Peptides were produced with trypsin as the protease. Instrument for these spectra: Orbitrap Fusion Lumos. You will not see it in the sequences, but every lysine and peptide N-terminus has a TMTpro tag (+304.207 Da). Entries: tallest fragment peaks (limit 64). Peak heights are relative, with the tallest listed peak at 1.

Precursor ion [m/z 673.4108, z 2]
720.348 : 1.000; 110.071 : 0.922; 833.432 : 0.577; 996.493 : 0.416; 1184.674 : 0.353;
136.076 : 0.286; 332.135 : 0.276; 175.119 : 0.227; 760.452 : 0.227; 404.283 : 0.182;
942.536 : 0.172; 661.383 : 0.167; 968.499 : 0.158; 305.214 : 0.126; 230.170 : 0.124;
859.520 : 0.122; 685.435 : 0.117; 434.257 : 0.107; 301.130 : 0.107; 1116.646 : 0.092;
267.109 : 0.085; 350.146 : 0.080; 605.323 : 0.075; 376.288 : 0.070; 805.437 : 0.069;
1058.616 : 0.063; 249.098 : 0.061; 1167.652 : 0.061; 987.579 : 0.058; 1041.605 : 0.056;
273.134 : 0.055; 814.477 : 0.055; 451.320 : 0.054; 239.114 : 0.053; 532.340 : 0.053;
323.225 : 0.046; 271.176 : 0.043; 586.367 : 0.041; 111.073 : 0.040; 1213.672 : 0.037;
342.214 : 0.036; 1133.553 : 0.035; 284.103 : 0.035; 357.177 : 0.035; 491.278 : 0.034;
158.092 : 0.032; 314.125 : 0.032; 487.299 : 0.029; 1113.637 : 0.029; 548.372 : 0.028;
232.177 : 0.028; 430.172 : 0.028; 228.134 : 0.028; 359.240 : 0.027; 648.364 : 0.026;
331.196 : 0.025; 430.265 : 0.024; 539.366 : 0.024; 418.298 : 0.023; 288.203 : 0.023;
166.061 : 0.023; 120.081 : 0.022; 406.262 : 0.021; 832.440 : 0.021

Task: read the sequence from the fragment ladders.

The precursor at m/z 673.4108, charge 2+, has a neutral mass of 1344.807 Da.

Starting from water plus a proton (19.018), the y series reads from the C-terminus:
y1 175.119: +156.101 = R
y2 288.203: +113.084 = L/I
y3 359.240: +71.037 = A
y4 487.299: +128.059 = Q
y5 586.367: +99.068 = V
y6 685.435: +99.068 = V
y7 814.477: +129.042 = E
y8 942.536: +128.059 = Q
Last y ion to MH+: 403.28 = V with the terminal +304.21

The b ladder begins at 1.007 (a proton) and is read from the N-terminus:
b1 404.283: +403.276 = V with the terminal +304.21
b2 532.340: +128.057 = Q
b3 661.383: +129.043 = E
b4 760.452: +99.069 = V
b5 859.520: +99.068 = V
b6 987.579: +128.059 = Q
b7 1058.616: +71.037 = A
From the last b ion to the whole peptide (MH+ - H2O): 269.19 = possibly L/I + R

The peptide matched here is VQEVVQALR; its mass is calculated as 1344.805 Da. Telling L from I takes more than these masses.

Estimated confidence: 99%
What each peak is: y1-17 at 158.092; y1 at 175.119; y2-17 at 271.176; y2 at 288.203; whole tag at 305.214; y3-17 at 342.214; int QEV at 357.177; y3 at 359.240; a1 at 376.288; b1 at 404.283; y4 at 487.299; b2 at 532.340; y5 at 586.367; b3 at 661.383; y6 at 685.435; b4 at 760.452; y7 at 814.477; b5 at 859.520; y8 at 942.536; b6 at 987.579; b7 at 1058.616